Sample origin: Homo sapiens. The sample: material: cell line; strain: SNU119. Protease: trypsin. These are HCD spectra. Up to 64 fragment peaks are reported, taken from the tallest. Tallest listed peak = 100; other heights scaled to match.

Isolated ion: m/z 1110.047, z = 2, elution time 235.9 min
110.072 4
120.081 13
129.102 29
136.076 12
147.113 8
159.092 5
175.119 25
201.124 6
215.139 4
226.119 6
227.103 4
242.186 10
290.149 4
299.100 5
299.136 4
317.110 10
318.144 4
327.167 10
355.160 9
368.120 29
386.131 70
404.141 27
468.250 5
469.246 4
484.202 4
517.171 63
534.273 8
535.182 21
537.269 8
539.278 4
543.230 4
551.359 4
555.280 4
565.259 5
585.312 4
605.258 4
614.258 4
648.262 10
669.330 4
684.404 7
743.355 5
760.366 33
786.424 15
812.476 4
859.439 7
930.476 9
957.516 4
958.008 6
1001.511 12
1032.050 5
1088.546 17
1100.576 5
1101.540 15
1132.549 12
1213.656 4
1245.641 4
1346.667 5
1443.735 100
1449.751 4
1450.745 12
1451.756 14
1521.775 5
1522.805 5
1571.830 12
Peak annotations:
175.119 y1
290.149 y2
534.273 y4
760.366 y6
859.439 y7
930.476 y8
1001.511 y9
1132.549 y10
1245.641 y11
1443.735 y13
1571.830 y14
786.424 y14 2+
317.110 b3
404.141 b4
535.182 b5
648.262 b6
299.100 b3-H2O
386.131 b4-H2O
517.171 b5-H2O
1101.540 precursor-NH3 2+
215.139 int TL
227.103 int PE
242.186 int LK
Leading candidate: [+43.0058]-GDTSMLKPTLMAAVPEIMDR (prob. 99%)
Mods: carbamylation on the N-terminus
Share of listed intensity explained: 62%
Cleavages seen: 14 of 19
Source protein: Fatty acid CoA ligase Acsl3 (ACSL3, O95573)
Location: 370-389
Precursor neutral mass: 2218.079 Da